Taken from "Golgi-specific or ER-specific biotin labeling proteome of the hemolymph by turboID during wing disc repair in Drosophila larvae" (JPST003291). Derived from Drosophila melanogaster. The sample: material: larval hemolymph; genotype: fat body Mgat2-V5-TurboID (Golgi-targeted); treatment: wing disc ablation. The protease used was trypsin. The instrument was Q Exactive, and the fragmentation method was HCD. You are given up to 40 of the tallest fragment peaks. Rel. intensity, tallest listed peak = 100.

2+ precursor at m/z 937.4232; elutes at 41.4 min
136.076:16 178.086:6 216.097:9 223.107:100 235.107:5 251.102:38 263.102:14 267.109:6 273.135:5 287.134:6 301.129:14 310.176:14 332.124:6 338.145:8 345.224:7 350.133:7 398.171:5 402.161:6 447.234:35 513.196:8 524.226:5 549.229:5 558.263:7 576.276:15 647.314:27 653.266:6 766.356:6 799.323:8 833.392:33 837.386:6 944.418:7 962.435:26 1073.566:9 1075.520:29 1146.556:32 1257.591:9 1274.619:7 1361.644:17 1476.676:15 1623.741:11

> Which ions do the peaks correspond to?
310.176 = y2, 447.234 = y3, 576.276 = y4, 647.314 = y5, 833.392 = y6, 962.435 = y7, 1075.520 = y8, 1146.556 = y9, 1274.619 = y10, 1361.644 = y11, 1476.676 = y12, 1623.741 = y13, 251.102 = b2, 398.171 = b3, 513.196 = b4, 799.323 = b7, 558.263 = y4-18, 944.418 = y7-18, 1257.591 = y10-17, 223.107 = a2, 216.097 = int(SQ), 235.107 = int(FD-28), 263.102 = int(FD), 267.109 = int(EH), 273.135 = int(HY-28), 287.134 = int(SQA), 301.129 = int(HY), 332.124 = int(FDS-18), 338.145 = int(AEH), 350.133 = int(FDS), 402.161 = int(DSQA), 524.226 = int(WAEH), 136.076 = imm(Y)

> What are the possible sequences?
{"SYFDSQALEWAEHYK": "secure, 99%"}